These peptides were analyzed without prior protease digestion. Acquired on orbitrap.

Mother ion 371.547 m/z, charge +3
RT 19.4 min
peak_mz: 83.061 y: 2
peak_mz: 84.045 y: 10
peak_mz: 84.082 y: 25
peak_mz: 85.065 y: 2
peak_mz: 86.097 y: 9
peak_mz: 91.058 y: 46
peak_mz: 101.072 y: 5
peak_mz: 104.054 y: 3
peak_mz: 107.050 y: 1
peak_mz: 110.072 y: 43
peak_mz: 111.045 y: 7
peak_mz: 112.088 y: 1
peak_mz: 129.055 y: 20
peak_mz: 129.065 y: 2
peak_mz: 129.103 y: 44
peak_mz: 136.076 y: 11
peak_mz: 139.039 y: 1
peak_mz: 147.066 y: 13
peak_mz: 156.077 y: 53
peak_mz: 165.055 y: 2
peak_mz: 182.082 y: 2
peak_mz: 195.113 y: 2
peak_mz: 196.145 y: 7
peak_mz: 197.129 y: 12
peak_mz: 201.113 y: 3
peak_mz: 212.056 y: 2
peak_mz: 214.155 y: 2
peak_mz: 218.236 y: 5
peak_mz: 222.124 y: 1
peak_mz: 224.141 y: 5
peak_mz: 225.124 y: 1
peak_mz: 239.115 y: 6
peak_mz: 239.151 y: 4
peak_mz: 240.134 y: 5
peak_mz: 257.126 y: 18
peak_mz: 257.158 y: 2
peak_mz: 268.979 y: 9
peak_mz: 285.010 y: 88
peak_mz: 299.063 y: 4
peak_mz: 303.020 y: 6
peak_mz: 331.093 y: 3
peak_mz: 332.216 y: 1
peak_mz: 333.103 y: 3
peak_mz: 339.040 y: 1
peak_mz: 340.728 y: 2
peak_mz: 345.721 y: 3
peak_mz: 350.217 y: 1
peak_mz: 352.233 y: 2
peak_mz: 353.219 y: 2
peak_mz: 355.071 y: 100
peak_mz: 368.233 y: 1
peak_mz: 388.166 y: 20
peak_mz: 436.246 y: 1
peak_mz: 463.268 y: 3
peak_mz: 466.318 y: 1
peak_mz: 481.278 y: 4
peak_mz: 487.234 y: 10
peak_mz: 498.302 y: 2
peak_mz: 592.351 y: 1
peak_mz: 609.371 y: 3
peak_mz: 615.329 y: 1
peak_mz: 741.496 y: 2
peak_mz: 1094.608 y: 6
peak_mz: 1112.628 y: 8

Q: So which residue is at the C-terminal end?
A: H, histidine.

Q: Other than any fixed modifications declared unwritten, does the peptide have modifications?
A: No modifications to list.

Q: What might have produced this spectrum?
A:
1. QLKQKVMTH, 99%

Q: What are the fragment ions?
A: 156.08 (y1) | 110.07 (Imm-H) | 84.08 (Imm-K-NH3) | 388.17 (y3) | 257.13 (y2) | 487.23 (y4) | 84.05 (Imm-Q-NH3) | 86.10 (Imm-L/I) | 1112.63 (precursor) | 239.12 (y2-H2O) | 101.07 (a1) | 224.14 (b2-H2O) | 481.28 (b4-NH3) | 104.05 (Imm-M) | 609.37 (b5-NH3) | 353.22 (b3-NH3) | 214.16 (a2) | 129.07 (y2++) | 498.30 (b4) | 352.23 (b3-H2O) | 225.12 (b2-NH3) | 436.25 (y7++) | 615.33 (y5)